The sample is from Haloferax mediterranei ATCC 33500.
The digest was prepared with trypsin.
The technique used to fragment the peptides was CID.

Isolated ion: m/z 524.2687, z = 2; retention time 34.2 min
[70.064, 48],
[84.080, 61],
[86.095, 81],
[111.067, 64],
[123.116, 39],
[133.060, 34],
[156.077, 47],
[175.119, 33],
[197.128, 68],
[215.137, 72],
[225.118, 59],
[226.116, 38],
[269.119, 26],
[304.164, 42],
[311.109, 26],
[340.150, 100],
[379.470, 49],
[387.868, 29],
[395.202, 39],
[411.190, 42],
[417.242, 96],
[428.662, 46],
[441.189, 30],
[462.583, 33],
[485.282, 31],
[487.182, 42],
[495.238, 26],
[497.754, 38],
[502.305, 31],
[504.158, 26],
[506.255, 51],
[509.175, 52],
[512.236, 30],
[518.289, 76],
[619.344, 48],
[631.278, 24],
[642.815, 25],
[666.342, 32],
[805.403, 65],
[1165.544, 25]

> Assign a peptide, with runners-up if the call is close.
ELDATTIER
Probability: 99%

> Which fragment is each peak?
86.095 = L/I immonium, 175.119 = y1, 215.137 = a2, 304.164 = y2, 340.150 = b3-H2O, 411.190 = b4-H2O, 417.242 = y3, 512.236 = b5-H2O, 518.289 = y4, 619.344 = y5, 805.403 = y7

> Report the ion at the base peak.
m/z 340.150 is assigned as b3-H2O, that is, the first 3 residues (ELD), charge 1+ after loss of water.